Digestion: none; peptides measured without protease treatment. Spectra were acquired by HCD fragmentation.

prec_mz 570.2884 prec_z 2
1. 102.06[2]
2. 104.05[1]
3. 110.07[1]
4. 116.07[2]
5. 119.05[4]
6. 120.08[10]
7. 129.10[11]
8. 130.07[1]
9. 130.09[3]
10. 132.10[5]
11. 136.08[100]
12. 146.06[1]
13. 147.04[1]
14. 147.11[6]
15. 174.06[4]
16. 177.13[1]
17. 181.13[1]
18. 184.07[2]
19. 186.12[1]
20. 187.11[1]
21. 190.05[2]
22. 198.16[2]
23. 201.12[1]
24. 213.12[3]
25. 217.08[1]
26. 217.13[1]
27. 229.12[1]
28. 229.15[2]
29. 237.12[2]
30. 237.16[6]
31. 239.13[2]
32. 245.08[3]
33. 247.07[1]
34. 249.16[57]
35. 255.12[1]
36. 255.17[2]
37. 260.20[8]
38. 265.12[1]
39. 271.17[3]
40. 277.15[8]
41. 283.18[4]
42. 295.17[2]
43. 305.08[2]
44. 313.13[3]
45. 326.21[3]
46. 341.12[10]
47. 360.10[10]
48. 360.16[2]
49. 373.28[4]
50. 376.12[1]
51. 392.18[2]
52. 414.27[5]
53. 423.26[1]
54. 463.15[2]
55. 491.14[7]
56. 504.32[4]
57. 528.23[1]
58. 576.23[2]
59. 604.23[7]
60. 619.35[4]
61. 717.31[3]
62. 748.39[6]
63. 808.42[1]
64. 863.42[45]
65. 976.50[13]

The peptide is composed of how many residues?
The peptide has 9 residues.

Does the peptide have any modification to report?
No.

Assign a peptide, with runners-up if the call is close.
YLDEDMLLK
How sure: 99%
Lower-ranked matches: n/a

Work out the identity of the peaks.
Imm-E	102.06
Imm-M	104.05
y1-H2O+	129.10
y1-NH3+	130.09
Imm-Y	136.08
y1+	147.11
LD-CO internal	201.12
DE-CO internal	217.08
LD internal	229.12
DE internal	245.08
DM internal	247.07
a2+	249.16
y2+	260.20
b2+	277.15
DED internal	360.10
DML internal	360.16
y3+	373.28
EDM internal	376.12
b3+	392.18
DEDM internal	491.14
y4+	504.32
y5+	619.35
y6+	748.39
y7+	863.42
y8+	976.50

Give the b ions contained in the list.
b2 and b3.

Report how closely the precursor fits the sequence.
That is an error of +3.7 ppm, since the calculated m/z is 570.2863.